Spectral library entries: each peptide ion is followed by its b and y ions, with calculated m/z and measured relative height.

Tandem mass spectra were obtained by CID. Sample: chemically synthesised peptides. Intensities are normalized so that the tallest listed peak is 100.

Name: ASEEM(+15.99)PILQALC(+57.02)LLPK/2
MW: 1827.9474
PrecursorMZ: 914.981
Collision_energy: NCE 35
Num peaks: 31
288.119 1 b3
357.250 11 y3
417.162 3 b4
470.334 5 y4
471.776 2 y8++
528.318 4 y9++
564.197 19 b5
630.364 28 y5
633.386 3 y11++
661.250 1 b6
706.904 18 y12++
743.448 14 y6
771.425 6 y13++
774.334 12 b7
814.486 31 y7
835.946 5 y14++
879.462 7 y15++
887.418 36 b8
942.544 31 y8
1015.477 14 b9
1055.628 28 y9
1086.514 8 b10
1168.712 5 y10
1199.598 16 b11
1265.765 100 y11
1359.628 3 b12
1412.800 8 y12
1472.712 16 b13
1541.843 2 y13
1585.796 42 b14
1682.849 1 b15

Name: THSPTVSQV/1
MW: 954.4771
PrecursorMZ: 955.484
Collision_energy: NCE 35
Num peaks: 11
326.146 4 b3
333.177 4 y3
432.245 3 y4
524.246 3 b5
533.293 2 y5
623.315 31 b6
630.346 100 y6
710.347 10 b7
717.378 68 y7
838.405 38 b8
854.437 4 y8

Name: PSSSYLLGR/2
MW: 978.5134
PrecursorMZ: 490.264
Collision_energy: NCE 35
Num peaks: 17
175.119 2 y1
185.092 18 b2
232.140 18 y2
272.124 5 b3
311.190 1 y5++
345.224 23 y3
359.156 5 b4
398.222 1 y7++
458.309 43 y4
522.219 9 b5
621.372 31 y5
635.304 9 b6
708.404 31 y6
748.388 7 b7
795.436 100 y7
805.409 2 b8
882.468 51 y8

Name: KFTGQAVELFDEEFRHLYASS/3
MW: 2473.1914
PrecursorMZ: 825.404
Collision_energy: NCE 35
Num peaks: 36
276.171 3 b2
427.182 5 y4
487.769 2 b9++
490.751 3 y8++
540.266 3 y5
555.272 2 y9++
562.298 3 b5
619.794 11 y10++
633.336 3 b6
677.325 21 y6
683.338 74 b12++
732.404 27 b7
750.841 3 y12++
807.383 21 y13++
833.426 6 y7
861.446 10 b8
871.905 3 y14++
899.444 29 b15++
921.439 6 y15++
956.957 10 y16++
967.973 64 b16++
974.531 6 b9
980.495 8 y8
1020.987 2 y17++
1024.515 100 b17++
1049.497 18 y18++
1100.021 60 y19++
1106.047 29 b18++
1109.537 5 y9
1121.599 11 b10
1141.566 15 b19++
1173.556 92 y20++
1236.626 8 b11
1238.580 6 y10
1353.607 3 y11
1494.711 2 b13

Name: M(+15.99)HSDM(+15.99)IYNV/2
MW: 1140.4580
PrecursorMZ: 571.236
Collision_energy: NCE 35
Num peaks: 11
232.129 23 y2
395.193 19 y3
455.675 14 b7++
487.161 1 b4
497.719 2 y8++
508.277 5 y4
512.697 100 b8++
634.196 6 b5
747.280 44 b6
910.343 62 b7
1024.386 7 b8

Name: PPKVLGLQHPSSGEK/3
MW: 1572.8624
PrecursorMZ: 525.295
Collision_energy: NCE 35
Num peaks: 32
195.113 2 b2
302.650 10 y6++
323.208 4 b3
333.177 1 y3
353.237 2 b7++
371.180 13 y7++
417.266 3 b8++
420.209 4 y4
422.276 3 b4
485.795 53 b9++
491.751 3 y9++
507.241 16 y5
520.262 4 y10++
534.322 1 b10++
535.360 3 b5
576.804 14 y11++
577.838 4 b11++
592.382 3 b6
604.294 100 y6
621.354 2 b12++
626.338 25 y12++
649.864 5 b13++
690.386 24 y13++
705.466 13 b7
714.386 48 b14++
738.912 52 y14++
741.353 19 y7
833.524 15 b8
869.411 2 y8
970.583 6 b9
1039.517 3 y10
1152.601 1 y11

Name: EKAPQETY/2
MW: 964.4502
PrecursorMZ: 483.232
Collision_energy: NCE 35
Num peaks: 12
182.081 88 y1
258.145 6 b2
283.129 47 y2
329.182 12 b3
392.695 12 b7++
412.171 26 y3
540.230 6 y4
554.293 6 b5
637.283 65 y5
683.336 9 b6
708.320 100 y6
784.384 18 b7

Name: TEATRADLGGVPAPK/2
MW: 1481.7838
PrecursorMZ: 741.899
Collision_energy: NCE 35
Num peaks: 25
244.166 29 y2
315.203 3 y3
412.255 54 y4
427.243 1 y9++
511.324 3 y5
536.275 2 b11++
559.283 5 b5
568.345 5 y6
584.801 4 b12++
591.336 2 y12++
620.320 2 b13++
625.367 11 y7
626.854 28 y13++
630.321 3 b6
668.846 3 b14++
691.375 3 y14++
745.348 6 b7
853.478 2 y9
858.432 6 b8
915.453 2 b9
924.515 4 y10
972.474 11 b10
1071.543 100 b11
1168.596 2 b12
1239.633 58 b13

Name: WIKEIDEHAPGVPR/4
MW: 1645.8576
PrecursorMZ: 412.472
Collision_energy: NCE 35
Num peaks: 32
136.589 3 y2++
175.119 3 y1
263.161 100 y5++
272.172 63 y2
279.158 1 b4++
298.679 8 y6++
300.171 4 b2
326.498 2 y9+++
351.178 3 b8+++
364.193 3 y10+++
367.209 2 y7++
371.240 4 y3
374.857 17 b9+++
393.213 7 b6++
407.207 1 y11+++
426.216 2 b11+++
428.262 13 y4
431.730 12 y8++
449.905 53 y12+++
459.238 11 b12+++
487.600 72 y13+++
489.244 19 y9++
491.589 2 b13+++
525.314 36 y5
526.264 22 b8++
545.786 5 y10++
557.308 2 b4
561.783 15 b9++
610.309 19 b10++
638.820 62 b11++
688.354 6 b12++
785.419 1 b6

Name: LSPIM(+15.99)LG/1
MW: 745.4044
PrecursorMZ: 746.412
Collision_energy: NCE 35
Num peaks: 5
336.159 8 y3
546.296 100 y5
558.296 16 b5
633.328 2 y6
671.380 39 b6

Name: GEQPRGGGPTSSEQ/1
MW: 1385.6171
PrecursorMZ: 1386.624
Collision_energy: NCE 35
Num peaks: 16
568.284 16 b5
625.305 2 b6
648.284 5 y6
682.327 4 b7
705.305 5 y7
739.348 5 b8
762.326 3 y8
819.348 7 y9
937.449 3 b10
975.449 5 y10
1024.481 3 b11
1072.502 56 y11
1111.513 7 b12
1200.560 60 y12
1240.555 100 b13
1329.603 5 y13

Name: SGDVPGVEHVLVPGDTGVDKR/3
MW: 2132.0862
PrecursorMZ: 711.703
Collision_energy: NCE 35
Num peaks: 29
260.088 8 b3
303.214 5 y2
338.193 1 y6++
359.156 4 b4
472.743 15 y9++
522.278 2 y10++
545.780 5 b11++
574.331 2 y5
595.314 4 b12++
612.299 3 b7
628.354 1 y12++
643.841 1 b13++
672.351 1 b14++
675.378 5 y6
696.883 3 y13++
741.341 7 b8
761.405 3 y14++
839.450 6 y16++
847.427 1 y8
878.400 2 b9
887.976 100 y17++
915.947 3 b19++
937.510 2 y18++
944.480 12 y9
977.469 1 b10
995.024 2 y19++
1043.548 1 y10
1090.553 2 b11
1189.621 7 b12

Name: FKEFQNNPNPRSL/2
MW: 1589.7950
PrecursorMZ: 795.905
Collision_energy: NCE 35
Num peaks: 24
276.171 6 b2
375.235 4 y3
405.213 16 b3
456.238 2 y8++
472.288 63 y4
520.268 3 y9++
552.282 8 b4
586.331 9 y5
593.802 2 y10++
608.791 4 b10++
658.323 2 y11++
680.340 13 b5
683.383 100 y6
686.841 22 b11++
722.371 32 y12++
730.357 16 b12++
908.426 24 b7
911.469 30 y8
1005.479 7 b8
1039.528 19 y9
1119.522 33 b9
1186.596 43 y10
1216.575 3 b10
1315.639 40 y11